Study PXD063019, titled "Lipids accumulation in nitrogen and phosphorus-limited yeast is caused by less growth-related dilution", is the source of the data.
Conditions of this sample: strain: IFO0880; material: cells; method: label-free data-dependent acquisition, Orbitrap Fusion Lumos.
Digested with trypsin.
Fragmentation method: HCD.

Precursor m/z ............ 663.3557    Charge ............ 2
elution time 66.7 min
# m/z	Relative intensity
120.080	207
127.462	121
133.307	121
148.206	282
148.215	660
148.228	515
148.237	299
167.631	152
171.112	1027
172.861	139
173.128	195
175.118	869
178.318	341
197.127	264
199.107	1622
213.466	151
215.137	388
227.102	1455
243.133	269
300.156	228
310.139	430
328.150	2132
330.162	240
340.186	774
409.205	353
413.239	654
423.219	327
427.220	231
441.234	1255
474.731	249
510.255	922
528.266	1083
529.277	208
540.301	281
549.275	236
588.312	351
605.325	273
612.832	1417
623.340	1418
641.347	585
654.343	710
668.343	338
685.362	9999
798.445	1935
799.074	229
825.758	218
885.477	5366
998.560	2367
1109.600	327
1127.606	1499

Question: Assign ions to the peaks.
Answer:
- 175.118: y1
- 588.312: y5
- 685.362: y6
- 798.445: y7
- 885.477: y8
- 998.560: y9
- 1127.606: y10
- 612.832: y11 2+
- 199.107: b2
- 328.150: b3
- 441.234: b4
- 528.266: b5
- 641.347: b6
- 1109.600: y10-H2O
- 310.139: b3-H2O
- 423.219: b4-H2O
- 510.255: b5-H2O
- 623.340: b6-H2O
- 171.112: a2
- 300.156: a3
- 413.239: a4
- 215.137: int(EL-CO)
- 227.102: int(PE)
- 243.133: int(EL)
- 340.186: int(PEL)
- 427.220: int(PELS)
- 540.301: int(PELSL)

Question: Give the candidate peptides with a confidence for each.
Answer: TPELSLPALNDR 0.99

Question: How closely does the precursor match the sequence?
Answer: Error -1.4 ppm vs. calculated m/z 663.3566.

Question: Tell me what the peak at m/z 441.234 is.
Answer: The ion at m/z 441.234 is b4, corresponding to the first 4 residues (TPEL), charge 1+.